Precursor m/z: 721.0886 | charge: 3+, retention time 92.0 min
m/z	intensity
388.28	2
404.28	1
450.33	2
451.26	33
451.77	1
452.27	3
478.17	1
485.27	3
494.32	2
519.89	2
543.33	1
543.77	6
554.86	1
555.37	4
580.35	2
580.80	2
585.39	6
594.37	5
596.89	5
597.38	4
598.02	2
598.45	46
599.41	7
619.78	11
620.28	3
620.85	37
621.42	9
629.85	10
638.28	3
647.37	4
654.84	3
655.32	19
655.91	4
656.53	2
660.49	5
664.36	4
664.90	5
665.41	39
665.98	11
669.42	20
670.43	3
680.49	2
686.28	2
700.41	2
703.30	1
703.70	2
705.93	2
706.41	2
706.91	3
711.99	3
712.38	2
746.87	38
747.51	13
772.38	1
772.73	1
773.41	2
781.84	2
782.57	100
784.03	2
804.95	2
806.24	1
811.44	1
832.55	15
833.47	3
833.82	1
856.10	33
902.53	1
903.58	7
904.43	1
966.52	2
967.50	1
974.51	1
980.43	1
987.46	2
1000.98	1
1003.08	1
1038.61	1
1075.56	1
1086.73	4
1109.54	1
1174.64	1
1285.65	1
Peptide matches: {"[+304.2071]-VTGPLGSAVTAAYAFK[+304.2071]": "99%"}
Mods: a TMTpro tag on the N-terminus and a TMTpro tag on K16 | Theoretical neutral mass: 2160.2440 Da | Bonds covered: 8 of 15 | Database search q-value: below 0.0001 | Protein: Glycerate kinase (KY5_6775, A0A291QK16) | Position in protein: 78-93 | Protein's organism: Streptomyces formicae | Order not shown by the fragments: V1-A8
Matched peaks:
m/z 451.26: y1
m/z 598.45: y2
m/z 669.42: y3
m/z 832.55: y4
m/z 903.58: y5
m/z 494.32: b8^2
m/z 1086.73: b9
m/z 594.37: b10^2
m/z 629.85: b11^2
m/z 665.41: b12^2
m/z 746.87: b13^2
m/z 782.57: b14^2
m/z 856.10: b15^2
m/z 585.39: b10-18^2
m/z 620.85: b11-18^2
m/z 599.41: y2 isotope
m/z 670.43: y3 isotope
m/z 833.47: y4 isotope
m/z 904.43: y5 isotope

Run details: This sample is of Streptomyces formicae origin. Experimental condition: material: whole-cell biomass; medium: SFM agar; time: 5 days growth. Digested with trypsin. The instrument in this experiment was Orbitrap Eclipse; ions were fragmented by CID. Fragment masses are of low resolution, good to about 0.5 m/z.